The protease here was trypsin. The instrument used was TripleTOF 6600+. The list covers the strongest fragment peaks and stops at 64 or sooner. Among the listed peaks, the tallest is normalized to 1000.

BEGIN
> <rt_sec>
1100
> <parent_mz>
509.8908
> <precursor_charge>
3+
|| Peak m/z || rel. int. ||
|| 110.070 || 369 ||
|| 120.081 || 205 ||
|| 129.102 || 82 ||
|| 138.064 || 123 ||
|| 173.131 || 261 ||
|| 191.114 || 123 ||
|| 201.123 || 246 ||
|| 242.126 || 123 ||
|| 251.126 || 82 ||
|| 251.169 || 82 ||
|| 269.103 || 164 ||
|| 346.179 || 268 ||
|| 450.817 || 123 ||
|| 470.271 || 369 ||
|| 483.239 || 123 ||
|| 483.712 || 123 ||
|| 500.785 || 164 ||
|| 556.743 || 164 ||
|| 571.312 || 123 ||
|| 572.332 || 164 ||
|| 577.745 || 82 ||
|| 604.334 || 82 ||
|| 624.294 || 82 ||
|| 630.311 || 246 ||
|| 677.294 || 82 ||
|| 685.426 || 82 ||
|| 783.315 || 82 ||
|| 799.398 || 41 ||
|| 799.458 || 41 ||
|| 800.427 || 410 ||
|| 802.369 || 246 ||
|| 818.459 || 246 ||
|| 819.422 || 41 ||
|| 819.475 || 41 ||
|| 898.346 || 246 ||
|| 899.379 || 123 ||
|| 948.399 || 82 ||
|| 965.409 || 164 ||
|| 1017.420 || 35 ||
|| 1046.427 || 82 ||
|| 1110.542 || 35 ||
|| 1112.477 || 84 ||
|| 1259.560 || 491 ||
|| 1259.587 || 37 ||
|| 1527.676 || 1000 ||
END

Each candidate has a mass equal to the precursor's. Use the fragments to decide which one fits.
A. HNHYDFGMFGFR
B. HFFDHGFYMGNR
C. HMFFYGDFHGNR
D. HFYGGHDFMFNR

Answer: C

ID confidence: 0.99
Fragment matches: y10 1259.56 | immonium H 110.07 | y3 346.18 | b7 898.35 | y5 630.31 | y7 802.37 | immonium F 120.08 | b2 269.10 | y9^2 556.74 | y8 965.41 | y4 483.24 | y4^2 242.13 | y9 1112.48 | b6 783.32 | y8-NH3 948.40